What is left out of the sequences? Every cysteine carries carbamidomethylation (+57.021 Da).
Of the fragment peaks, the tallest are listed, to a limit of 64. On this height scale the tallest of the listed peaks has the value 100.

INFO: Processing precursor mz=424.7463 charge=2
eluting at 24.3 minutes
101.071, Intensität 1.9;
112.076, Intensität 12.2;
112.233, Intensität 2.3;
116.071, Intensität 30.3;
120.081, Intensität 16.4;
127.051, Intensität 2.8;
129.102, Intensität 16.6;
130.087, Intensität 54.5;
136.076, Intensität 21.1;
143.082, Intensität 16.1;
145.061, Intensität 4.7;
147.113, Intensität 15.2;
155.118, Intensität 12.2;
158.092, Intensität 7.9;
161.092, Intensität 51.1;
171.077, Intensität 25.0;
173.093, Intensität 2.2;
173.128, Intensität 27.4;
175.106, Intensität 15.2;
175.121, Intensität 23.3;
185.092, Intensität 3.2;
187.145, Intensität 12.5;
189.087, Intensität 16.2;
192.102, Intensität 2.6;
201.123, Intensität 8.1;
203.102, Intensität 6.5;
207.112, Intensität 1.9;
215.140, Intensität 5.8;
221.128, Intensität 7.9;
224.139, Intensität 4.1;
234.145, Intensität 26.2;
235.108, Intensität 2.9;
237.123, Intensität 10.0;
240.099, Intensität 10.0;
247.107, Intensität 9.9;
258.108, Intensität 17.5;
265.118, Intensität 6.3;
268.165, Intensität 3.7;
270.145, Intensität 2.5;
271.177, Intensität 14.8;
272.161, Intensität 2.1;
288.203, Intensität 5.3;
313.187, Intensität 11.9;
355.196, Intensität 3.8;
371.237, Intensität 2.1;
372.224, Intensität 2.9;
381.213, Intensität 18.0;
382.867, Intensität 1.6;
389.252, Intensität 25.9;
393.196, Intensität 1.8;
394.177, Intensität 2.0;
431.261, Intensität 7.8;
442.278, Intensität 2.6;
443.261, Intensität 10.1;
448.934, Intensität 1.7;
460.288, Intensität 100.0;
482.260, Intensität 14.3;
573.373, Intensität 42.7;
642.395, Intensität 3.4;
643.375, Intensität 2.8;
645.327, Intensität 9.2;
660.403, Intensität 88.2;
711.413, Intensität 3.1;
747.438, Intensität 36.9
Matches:
- TSSIATIR, probability 0.99
Mods: none; Mass error: +2.0 ppm; Share of listed intensity explained: 58%; Bonds covered: 7 of 7; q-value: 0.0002; Source protein: Antigen p83/100 (TPE_2735, S5ZR96); Residues: 436-443; Precursor neutral mass: 847.478 Da; Stretches of unproven order: none
Peak labels: 158.092 (y1-NH3+); 161.092 (a2+); 171.077 (b2-H2O+); 173.093 (internal AT); 173.128 (internal SI-CO); 175.121 (y1+); 187.145 (internal TI-CO); 189.087 (b2+); 201.123 (internal SI); 215.140 (internal TI); 258.108 (b3-H2O+); 271.177 (y2-NH3+); 272.161 (internal SIA); 288.203 (y2+); 371.237 (y3-H2O+); 372.224 (y3-NH3+); 389.252 (y3+); 442.278 (y4-H2O+); 443.261 (y4-NH3+); 460.288 (y4+); 573.373 (y5+); 642.395 (y6-H2O+); 643.375 (y6-NH3+); 660.403 (y6+); 747.438 (y7+)

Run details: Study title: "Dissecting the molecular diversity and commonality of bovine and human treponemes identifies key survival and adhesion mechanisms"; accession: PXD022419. Protease used: trypsin. The data come from Q Exactive.